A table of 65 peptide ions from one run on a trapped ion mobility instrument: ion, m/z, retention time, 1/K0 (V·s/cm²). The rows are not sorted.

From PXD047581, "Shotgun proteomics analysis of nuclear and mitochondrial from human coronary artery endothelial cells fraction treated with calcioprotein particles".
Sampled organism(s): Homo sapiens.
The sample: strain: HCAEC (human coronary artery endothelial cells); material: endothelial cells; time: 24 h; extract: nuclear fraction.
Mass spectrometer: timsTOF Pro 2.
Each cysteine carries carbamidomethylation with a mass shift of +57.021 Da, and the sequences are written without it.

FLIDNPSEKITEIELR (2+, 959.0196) RT 40.4 min; 1/K0 = 1.182
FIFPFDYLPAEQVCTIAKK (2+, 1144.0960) RT 50.0 min; 1/K0 = 1.254
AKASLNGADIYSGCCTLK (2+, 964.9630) RT 20.3 min; 1/K0 = 1.133
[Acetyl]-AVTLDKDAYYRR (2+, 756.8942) RT 19.5 min; 1/K0 = 1.044
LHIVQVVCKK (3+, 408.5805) RT 11.5 min; 1/K0 = 0.718
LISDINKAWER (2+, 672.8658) RT 23.0 min; 1/K0 = 0.974
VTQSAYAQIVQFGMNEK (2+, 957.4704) RT 37.5 min; 1/K0 = 1.248
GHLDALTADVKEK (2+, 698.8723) RT 13.4 min; 1/K0 = 1.032
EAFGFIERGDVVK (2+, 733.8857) RT 28.1 min; 1/K0 = 1.039
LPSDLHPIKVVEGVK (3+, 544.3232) RT 24.6 min; 1/K0 = 0.857
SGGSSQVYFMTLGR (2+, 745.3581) RT 32.6 min; 1/K0 = 1.000
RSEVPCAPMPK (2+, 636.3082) RT 12.6 min; 1/K0 = 0.955
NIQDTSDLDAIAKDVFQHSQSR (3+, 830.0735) RT 39.7 min; 1/K0 = 0.987
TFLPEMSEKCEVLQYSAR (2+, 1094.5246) RT 34.0 min; 1/K0 = 1.218
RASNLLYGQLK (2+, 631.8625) RT 16.9 min; 1/K0 = 0.949
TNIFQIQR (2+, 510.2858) RT 23.5 min; 1/K0 = 0.837
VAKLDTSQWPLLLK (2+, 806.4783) RT 40.3 min; 1/K0 = 1.113
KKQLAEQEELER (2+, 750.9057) RT 8.1 min; 1/K0 = 1.017
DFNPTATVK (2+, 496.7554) RT 17.6 min; 1/K0 = 0.796
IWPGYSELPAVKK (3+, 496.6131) RT 28.3 min; 1/K0 = 0.808
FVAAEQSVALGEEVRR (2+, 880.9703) RT 23.0 min; 1/K0 = 1.141
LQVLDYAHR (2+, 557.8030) RT 18.5 min; 1/K0 = 0.903
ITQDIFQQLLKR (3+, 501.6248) RT 38.8 min; 1/K0 = 0.782
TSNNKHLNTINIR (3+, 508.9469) RT 9.0 min; 1/K0 = 0.865
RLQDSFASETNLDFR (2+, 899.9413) RT 29.2 min; 1/K0 = 1.121
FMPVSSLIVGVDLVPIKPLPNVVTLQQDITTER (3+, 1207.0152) RT 53.1 min; 1/K0 = 1.160
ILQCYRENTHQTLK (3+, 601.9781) RT 10.1 min; 1/K0 = 0.858
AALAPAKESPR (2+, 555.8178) RT 7.9 min; 1/K0 = 0.947
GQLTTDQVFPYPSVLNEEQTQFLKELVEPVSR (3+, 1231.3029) RT 52.1 min; 1/K0 = 1.142
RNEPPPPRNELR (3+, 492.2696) RT 7.6 min; 1/K0 = 0.834
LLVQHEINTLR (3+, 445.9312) RT 20.2 min; 1/K0 = 0.774
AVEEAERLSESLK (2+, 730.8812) RT 18.9 min; 1/K0 = 1.053
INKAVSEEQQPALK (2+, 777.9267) RT 10.3 min; 1/K0 = 1.059
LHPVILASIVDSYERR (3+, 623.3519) RT 36.4 min; 1/K0 = 0.953
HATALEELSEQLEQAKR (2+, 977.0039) RT 30.5 min; 1/K0 = 1.193
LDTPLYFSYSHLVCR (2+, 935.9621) RT 40.1 min; 1/K0 = 1.211
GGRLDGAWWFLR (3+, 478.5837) RT 42.3 min; 1/K0 = 0.758
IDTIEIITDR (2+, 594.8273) RT 32.1 min; 1/K0 = 0.910
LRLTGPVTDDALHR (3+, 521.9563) RT 20.1 min; 1/K0 = 0.842
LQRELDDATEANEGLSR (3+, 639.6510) RT 16.3 min; 1/K0 = 0.849
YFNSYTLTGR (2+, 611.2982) RT 22.8 min; 1/K0 = 0.901
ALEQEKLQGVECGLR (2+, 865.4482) RT 20.5 min; 1/K0 = 1.099
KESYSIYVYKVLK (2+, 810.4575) RT 25.7 min; 1/K0 = 1.056
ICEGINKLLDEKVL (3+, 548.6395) RT 37.5 min; 1/K0 = 0.821
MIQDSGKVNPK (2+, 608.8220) RT 7.9 min; 1/K0 = 0.970
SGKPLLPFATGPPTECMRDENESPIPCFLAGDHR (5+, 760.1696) RT 43.3 min; 1/K0 = 1.011
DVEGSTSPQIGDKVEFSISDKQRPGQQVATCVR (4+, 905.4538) RT 27.0 min; 1/K0 = 1.055
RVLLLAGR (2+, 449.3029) RT 15.3 min; 1/K0 = 0.824
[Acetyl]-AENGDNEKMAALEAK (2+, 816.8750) RT 17.0 min; 1/K0 = 1.071
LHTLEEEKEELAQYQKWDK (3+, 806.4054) RT 26.2 min; 1/K0 = 1.030
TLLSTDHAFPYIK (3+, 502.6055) RT 33.0 min; 1/K0 = 0.832
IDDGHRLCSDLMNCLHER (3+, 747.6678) RT 25.8 min; 1/K0 = 0.982
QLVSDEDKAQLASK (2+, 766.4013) RT 12.2 min; 1/K0 = 1.044
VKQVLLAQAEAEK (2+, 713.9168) RT 14.8 min; 1/K0 = 1.011
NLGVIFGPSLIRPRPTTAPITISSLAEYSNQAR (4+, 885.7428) RT 47.0 min; 1/K0 = 1.148
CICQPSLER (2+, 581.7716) RT 13.9 min; 1/K0 = 0.903
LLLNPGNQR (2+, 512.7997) RT 16.7 min; 1/K0 = 0.848
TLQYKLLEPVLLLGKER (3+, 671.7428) RT 43.2 min; 1/K0 = 0.974
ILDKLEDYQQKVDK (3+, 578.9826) RT 19.3 min; 1/K0 = 0.842
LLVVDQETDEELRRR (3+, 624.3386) RT 20.3 min; 1/K0 = 0.866
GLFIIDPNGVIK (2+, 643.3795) RT 45.4 min; 1/K0 = 0.957
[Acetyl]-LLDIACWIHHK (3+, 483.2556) RT 33.3 min; 1/K0 = 0.763
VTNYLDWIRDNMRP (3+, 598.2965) RT 44.1 min; 1/K0 = 0.843
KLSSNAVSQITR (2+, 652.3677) RT 11.6 min; 1/K0 = 0.974
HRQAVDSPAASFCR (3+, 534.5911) RT 10.2 min; 1/K0 = 0.800